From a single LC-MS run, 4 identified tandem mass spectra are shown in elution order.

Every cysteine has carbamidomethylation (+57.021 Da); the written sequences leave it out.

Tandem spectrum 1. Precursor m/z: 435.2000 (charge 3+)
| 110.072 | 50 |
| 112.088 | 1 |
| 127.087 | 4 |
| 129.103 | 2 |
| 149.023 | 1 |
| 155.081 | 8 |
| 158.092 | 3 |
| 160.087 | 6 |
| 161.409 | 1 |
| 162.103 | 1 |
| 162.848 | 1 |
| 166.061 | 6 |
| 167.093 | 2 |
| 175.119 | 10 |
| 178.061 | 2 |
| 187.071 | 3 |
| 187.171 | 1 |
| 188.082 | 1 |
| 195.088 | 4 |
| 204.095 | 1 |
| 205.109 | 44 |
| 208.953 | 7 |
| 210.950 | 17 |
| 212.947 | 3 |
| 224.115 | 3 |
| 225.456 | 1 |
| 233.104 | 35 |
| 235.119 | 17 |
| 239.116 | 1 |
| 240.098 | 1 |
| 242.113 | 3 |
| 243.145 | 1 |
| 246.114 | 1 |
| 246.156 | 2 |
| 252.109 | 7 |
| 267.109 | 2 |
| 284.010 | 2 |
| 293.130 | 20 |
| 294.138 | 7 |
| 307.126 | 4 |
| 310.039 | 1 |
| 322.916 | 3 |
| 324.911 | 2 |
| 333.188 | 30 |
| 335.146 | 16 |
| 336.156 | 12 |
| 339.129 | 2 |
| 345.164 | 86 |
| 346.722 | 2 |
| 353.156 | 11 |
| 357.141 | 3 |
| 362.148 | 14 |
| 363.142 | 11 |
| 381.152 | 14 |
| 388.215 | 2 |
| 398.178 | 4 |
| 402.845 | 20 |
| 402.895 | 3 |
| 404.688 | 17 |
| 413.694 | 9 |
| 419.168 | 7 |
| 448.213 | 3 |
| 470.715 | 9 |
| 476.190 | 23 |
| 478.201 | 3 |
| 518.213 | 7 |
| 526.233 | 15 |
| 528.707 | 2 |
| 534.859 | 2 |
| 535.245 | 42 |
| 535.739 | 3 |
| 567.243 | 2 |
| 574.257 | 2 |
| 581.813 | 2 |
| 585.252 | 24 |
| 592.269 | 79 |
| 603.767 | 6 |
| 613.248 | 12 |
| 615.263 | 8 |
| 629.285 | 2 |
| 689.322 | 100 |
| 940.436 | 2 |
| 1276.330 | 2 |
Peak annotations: Imm-H (110.072); Imm-R-NH3 (112.088); internal-PG-CO (127.087); internal-PG (155.081); y1-NH3 (158.092); internal-GH-CO (167.093); y1 (175.119); internal-EG (187.071); internal-GH (195.088); b2 (235.119); internal-HE-CO (239.116); internal-PGS (242.113); y2 (246.156); internal-GGH (252.109); internal-HE (267.109); y3 (333.188); y7-H2O++ (336.156); y7++ (345.164); internal-PGSD (357.141); internal-HEGG (381.152); y12+++ (402.845); y8-H2O++ (404.688); y8++ (413.694); y4 (448.213); y10++ (470.715); b5 (478.201); y11-H2O++ (526.233); y5 (535.245); y6-H2O (574.257); y6 (592.269); y12++ (603.767); b6 (615.263); y7 (689.322)
Match: PHEGGHPGSDSAR - 0.99

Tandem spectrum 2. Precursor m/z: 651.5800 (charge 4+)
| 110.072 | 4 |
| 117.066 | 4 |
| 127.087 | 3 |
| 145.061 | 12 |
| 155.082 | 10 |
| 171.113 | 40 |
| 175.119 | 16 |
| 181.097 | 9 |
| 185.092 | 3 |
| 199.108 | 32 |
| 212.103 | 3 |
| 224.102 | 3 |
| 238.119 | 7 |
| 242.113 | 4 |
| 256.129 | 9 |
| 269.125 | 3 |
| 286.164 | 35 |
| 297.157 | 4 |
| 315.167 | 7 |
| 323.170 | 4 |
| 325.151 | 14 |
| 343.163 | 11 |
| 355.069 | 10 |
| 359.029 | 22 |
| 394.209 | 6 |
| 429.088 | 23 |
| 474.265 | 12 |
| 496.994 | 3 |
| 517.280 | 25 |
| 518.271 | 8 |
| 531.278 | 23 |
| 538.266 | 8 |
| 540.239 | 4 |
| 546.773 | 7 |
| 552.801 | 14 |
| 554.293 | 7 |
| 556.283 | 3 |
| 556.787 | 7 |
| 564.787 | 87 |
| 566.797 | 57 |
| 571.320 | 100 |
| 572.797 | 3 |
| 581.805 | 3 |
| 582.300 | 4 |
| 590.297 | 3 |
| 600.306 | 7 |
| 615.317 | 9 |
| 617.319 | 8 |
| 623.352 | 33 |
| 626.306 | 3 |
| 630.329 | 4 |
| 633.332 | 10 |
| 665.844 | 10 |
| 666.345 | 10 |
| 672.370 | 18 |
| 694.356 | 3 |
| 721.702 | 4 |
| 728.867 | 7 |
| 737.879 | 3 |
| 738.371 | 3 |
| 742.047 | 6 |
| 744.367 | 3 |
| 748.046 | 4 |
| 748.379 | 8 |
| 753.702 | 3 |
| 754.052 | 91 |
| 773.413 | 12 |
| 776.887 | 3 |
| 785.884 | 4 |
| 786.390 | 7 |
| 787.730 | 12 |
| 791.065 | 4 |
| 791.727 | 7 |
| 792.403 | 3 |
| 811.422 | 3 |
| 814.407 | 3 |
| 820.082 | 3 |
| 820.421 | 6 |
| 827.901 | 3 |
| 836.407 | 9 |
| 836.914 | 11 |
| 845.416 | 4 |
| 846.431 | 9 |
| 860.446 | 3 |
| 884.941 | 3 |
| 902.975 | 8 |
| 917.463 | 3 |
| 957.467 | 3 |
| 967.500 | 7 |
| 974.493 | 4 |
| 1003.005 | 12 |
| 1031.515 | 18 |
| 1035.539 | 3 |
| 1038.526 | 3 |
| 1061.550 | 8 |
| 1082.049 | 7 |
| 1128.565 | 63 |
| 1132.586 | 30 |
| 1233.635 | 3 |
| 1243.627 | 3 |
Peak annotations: Imm-H (110.072); y1 (175.119); internal-PGG (212.103); internal-TPG-H2O (238.119); internal-TPG (256.129); internal-PGGG (269.125); y5++ (286.164); y4 (474.265); y5-NH3 (554.293); y12++ (564.787); y5 (571.320); y13++ (600.306); y6 (672.370); b13++ (738.371); y7 (773.413); y22+++ (787.730); y23+++ (811.422); y8 (860.446); y9 (917.463); y10-NH3 (957.467); y10 (974.493); y11 (1031.515); y12 (1128.565)
Match: NGAKVCSFFKQHAPGGGSTTPGLER - 0.90

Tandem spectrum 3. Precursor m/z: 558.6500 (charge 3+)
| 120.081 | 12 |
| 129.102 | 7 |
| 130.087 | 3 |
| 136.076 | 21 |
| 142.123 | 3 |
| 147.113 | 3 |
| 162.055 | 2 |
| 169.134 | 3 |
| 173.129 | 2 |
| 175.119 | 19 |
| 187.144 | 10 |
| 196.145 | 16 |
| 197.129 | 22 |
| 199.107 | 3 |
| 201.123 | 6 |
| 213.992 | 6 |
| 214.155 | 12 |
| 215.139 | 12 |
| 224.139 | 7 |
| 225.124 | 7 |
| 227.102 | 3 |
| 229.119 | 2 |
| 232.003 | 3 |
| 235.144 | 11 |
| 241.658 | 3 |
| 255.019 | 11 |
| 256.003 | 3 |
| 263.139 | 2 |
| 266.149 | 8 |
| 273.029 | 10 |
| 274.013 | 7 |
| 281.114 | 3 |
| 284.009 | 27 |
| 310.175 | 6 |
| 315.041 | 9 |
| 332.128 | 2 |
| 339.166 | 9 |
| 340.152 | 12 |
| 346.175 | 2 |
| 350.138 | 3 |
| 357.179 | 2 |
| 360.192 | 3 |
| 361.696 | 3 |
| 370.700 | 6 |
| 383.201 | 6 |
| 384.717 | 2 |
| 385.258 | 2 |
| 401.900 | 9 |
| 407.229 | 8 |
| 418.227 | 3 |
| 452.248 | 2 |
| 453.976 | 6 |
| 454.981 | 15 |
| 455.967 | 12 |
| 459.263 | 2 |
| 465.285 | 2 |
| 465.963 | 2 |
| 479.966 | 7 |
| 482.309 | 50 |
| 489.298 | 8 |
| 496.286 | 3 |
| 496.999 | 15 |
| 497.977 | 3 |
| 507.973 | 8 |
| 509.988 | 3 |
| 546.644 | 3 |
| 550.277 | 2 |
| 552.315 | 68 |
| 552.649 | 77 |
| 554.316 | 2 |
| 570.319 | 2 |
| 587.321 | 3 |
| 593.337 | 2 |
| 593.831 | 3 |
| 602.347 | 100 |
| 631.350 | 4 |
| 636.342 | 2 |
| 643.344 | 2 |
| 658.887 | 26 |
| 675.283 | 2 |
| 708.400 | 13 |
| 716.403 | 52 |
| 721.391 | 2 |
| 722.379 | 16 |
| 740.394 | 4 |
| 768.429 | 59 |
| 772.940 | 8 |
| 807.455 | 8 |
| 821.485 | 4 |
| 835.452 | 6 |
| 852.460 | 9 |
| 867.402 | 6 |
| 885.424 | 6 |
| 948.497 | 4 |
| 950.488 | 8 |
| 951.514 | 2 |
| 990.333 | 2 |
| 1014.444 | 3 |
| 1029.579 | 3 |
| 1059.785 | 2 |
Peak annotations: y1 (175.119); internal-PE-CO (199.107); internal-LD-CO (201.123); a2 (214.155); b2-H2O (224.139); b2-NH3 (225.124); internal-PE (227.102); internal-LD (229.119); y4++ (241.658); b3-H2O (339.166); b3-NH3 (340.152); b3 (357.179); y3 (385.258); b4-H2O (452.248); y4-NH3 (465.285); y4 (482.309); y8++ (489.298); internal-LPER (496.286); parent-H2O+++ (552.315); parent-NH3+++ (552.649); b10-H2O++ (587.321); y5-H2O (593.337); y10-NH3++ (593.831); y10++ (602.347); b11-NH3++ (636.342); y11++ (658.887); y6 (708.400); y12++ (716.403); internal-PERLPE (722.379); y13++ (772.940); y7 (821.485); b7 (852.460)
Match: QLDLPERLPEPPLR selected as M+1 - 0.90

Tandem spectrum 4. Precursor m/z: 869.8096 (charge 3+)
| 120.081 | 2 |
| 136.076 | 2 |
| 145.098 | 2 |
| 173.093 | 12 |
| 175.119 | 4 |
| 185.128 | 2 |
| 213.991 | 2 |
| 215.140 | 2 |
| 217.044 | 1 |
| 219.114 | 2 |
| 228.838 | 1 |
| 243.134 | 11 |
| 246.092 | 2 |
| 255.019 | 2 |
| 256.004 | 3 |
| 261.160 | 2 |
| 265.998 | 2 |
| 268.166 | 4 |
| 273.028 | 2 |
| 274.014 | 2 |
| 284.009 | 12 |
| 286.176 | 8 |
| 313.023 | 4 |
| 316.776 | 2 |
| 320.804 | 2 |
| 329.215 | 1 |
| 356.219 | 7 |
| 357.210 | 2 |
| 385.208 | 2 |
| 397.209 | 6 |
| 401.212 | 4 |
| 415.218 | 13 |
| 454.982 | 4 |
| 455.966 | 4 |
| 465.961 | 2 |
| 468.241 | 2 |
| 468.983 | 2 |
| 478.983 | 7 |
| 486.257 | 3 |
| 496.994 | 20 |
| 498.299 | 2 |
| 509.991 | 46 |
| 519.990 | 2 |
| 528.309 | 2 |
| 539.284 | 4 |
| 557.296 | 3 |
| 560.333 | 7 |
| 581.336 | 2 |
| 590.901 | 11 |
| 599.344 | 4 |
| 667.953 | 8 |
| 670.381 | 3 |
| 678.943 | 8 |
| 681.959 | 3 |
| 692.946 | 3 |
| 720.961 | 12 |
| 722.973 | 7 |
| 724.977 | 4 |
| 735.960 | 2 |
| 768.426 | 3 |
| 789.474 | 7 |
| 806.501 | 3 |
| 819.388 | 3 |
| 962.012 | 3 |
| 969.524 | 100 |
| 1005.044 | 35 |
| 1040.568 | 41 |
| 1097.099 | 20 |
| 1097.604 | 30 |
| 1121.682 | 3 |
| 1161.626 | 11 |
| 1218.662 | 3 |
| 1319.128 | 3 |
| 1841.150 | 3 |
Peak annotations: Imm-F (120.081); a2 (145.098); b2 (173.093); y1 (175.119); internal-AL (185.128); internal-LE-CO (215.140); internal-LE (243.134); b3-H2O (268.166); b3 (286.176); internal-LEL (356.219); internal-ELAA (385.208); b4-H2O (397.209); b4 (415.218); b5 (528.309); y10++ (560.333); b6-H2O (581.336); b6 (599.344); b7 (670.381); y7-NH3 (789.474); y7 (806.501); b10 (969.524); y19++ (1005.044); y20++ (1040.568); y21++ (1097.099); y21++ iso1 (1097.604); y22++ (1161.626)
Match: TALELAAPTTFGSLDELAPPRPLAR - 0.90

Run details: The analysed material came from Homo sapiens. Peptides were fragmented with HCD.